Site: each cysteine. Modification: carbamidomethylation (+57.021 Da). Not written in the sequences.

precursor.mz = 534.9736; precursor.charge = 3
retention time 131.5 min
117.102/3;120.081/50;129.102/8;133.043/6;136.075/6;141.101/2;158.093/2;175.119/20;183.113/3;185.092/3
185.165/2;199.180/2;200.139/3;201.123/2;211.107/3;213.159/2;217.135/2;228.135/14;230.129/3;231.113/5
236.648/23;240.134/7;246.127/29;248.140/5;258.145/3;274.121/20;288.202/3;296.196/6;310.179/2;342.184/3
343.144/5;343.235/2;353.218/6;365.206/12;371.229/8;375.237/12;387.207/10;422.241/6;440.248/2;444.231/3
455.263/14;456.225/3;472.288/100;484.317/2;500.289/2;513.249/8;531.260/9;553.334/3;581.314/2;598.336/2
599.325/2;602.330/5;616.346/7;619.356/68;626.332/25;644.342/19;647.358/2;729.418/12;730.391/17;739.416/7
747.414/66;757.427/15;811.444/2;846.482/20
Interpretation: CIIGSLLVQFPSLR
Estimated confidence: 0.99
Modified residues: only the fixed ones | Molecular formula: C73H123N19O19S | Calculated monoisotopic mass: 1601.8963 Da | Species: Nematostella vectensis | Measured neutral mass: 1601.899 Da
Ion assignments:
ion	m/z
y4	472.288
y5	619.356
y6	747.414
Imm-F	120.081
a2	246.127
b6-H2O	626.332
y4²⁺	236.648
b2	274.121
y1	175.119
y7	846.482
b6	644.342
y6-NH3	730.391
b7	757.427
y4-NH3²⁺	228.135
y4-NH3	455.263
y6-H2O²⁺	365.206
y3	375.237
b3	387.207
b5	531.260
b5-H2O	513.249
int(IIGS)	371.229
int(IGS-H2O)	240.134
a6	616.346
b7-H2O	739.416
a1	133.043
y5-NH3	602.330
b4	444.231
int(SL-H2O)	183.113
y2	288.202
int(PS)	185.092
int(IGS)	258.145
int(SL)	201.123
y5²⁺	310.179
int(LV-CO)	185.165
y1-NH3	158.093
int(LV)	213.159

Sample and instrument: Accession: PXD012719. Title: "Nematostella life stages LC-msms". This one is from Nematostella vectensis. Digest: trypsin. Data were collected with HCD fragmentation on Q Exactive.